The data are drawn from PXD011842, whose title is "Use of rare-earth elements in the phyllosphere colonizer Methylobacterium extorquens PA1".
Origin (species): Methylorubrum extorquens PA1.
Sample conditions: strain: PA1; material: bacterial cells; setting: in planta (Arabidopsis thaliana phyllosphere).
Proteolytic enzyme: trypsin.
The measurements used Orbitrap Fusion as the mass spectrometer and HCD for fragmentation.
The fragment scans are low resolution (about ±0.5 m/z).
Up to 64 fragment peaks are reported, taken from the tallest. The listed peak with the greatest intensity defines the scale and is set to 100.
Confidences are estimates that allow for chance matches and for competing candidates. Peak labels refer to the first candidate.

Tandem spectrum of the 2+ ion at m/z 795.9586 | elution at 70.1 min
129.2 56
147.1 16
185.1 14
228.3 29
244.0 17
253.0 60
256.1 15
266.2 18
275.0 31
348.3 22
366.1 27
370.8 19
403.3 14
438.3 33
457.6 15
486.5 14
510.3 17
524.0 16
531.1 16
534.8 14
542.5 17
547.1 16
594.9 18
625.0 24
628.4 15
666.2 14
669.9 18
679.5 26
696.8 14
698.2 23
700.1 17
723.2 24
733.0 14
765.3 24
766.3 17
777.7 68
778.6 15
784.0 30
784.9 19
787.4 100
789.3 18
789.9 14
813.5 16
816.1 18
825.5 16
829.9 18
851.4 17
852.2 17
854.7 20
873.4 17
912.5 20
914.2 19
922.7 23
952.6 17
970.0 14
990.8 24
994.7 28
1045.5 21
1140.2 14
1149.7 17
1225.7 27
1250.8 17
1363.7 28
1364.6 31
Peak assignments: 787.4 parent-H2O^2 | 129.2 y1-H2O | 438.3 y4 | 275.0 y3 | 228.3 b2 | 1363.7 y13 | 854.7 b8 | 1250.8 y12 | 1149.7 y11 | 547.1 y10^2 | 147.1 y1 | 628.4 b6 | 666.2 y6
Proposed peptide: VKLTGELLADIYAGK - 0.99
Mods: none; Theoretical neutral mass: 1589.9029 Da; Bond coverage: 10 of 14; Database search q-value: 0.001